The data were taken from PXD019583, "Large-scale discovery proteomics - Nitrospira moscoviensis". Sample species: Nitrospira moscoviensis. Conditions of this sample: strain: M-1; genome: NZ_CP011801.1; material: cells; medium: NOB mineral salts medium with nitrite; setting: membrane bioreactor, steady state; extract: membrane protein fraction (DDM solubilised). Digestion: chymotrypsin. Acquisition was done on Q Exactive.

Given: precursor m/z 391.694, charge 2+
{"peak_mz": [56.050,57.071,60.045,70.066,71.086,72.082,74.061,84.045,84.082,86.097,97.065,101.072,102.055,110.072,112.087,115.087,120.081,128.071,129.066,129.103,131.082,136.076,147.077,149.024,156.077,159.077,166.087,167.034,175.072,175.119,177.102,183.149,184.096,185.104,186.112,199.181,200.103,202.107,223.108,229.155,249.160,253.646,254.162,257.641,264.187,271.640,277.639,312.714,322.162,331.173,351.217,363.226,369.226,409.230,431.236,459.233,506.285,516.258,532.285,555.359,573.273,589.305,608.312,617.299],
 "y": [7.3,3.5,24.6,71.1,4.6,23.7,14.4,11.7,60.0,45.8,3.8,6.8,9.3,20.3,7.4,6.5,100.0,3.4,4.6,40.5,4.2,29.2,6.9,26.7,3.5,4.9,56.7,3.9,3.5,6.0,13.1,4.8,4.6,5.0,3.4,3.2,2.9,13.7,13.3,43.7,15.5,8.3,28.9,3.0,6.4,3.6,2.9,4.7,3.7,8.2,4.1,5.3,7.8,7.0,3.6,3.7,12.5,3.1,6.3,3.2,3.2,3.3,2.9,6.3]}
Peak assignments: 166.087 -> y1 | 223.108 -> y2 | 608.312 -> y5 | 175.072 -> b2 | 331.173 -> b3 | 459.233 -> b4 | 617.299 -> b6 | 271.640 -> b5-H2O++ | 60.045 -> a1 | 147.077 -> a2 | 431.236 -> a4 | 589.305 -> a6 | 74.061 -> Imm-T | 84.045 -> Imm-Q-NH3 | 101.072 -> Imm-Q | 112.087 -> Imm-R-NH3 | 120.081 -> Imm-F
Peptide candidates:
1. SSRQTGF, firm, 98%
Modifications: none
Monoisotopic mass: 781.3719 Da
Intensity explained: 31%
Cleavages seen: 5 of 6
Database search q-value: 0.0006
Protein: LPS-assembly protein LptD (NITMOv2_1443, A0A0K2GA99)
Organism: Nitrospira moscoviensis
Neutral mass: 781.373 Da
Residues the ladder does not order: none